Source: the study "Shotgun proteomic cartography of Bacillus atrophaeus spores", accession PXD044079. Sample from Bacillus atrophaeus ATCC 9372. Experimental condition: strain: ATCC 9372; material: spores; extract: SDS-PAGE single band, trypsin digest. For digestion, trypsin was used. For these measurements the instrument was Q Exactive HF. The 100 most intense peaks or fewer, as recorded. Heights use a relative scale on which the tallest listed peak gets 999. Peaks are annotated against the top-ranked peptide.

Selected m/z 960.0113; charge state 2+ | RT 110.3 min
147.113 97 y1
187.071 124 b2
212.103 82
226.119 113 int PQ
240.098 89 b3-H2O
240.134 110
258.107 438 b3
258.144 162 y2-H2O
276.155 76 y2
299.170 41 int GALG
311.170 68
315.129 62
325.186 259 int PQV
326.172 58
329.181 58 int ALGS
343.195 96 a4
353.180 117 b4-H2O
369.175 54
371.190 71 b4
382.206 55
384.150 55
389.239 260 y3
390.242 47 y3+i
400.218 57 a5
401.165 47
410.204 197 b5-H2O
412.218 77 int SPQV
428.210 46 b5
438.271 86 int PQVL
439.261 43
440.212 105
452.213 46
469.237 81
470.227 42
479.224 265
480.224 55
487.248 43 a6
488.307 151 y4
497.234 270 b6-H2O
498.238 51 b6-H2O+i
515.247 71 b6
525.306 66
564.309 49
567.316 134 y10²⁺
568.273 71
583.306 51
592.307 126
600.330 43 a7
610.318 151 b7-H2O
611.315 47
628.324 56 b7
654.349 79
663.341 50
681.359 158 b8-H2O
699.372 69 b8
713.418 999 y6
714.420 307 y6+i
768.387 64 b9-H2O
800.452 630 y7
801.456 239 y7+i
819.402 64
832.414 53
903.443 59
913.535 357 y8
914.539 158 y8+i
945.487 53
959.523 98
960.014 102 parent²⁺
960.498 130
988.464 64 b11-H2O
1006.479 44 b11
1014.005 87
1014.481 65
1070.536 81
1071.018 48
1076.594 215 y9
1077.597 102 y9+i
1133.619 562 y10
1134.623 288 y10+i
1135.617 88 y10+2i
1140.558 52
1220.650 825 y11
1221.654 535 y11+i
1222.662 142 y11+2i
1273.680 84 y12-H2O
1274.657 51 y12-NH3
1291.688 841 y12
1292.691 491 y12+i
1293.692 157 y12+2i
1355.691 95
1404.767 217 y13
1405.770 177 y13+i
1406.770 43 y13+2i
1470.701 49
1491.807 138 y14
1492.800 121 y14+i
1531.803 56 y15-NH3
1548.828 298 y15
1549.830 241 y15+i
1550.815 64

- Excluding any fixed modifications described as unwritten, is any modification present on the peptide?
  No, none.

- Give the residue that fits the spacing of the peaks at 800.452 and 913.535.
  Observed 113.083, residue mass 113.084, matched to leucine or isoleucine (L/I).

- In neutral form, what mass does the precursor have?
  Take the m/z, subtract 1.00728, multiply what remains by 2, and you get 1918.008 Da.

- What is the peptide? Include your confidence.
  EGALGSLASGYLSPQVLEK
Certainty: 0.99

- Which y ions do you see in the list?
  y1, y2, y3, y4, y6, y7, y8, y9, y10, y11, y12, y13, y14 and y15.

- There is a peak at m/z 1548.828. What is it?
  Identity of m/z 1548.828: y15 - the last 15 residues (GSLASGYLSPQVLEK), charge 1+.

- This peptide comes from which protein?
  Probable nitronate monooxygenase (BATR1942_13470, A0ABN3ZDC5), residues 35 to 53.

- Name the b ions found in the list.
  b2, b3, b4, b5, b6, b7, b8 and b11.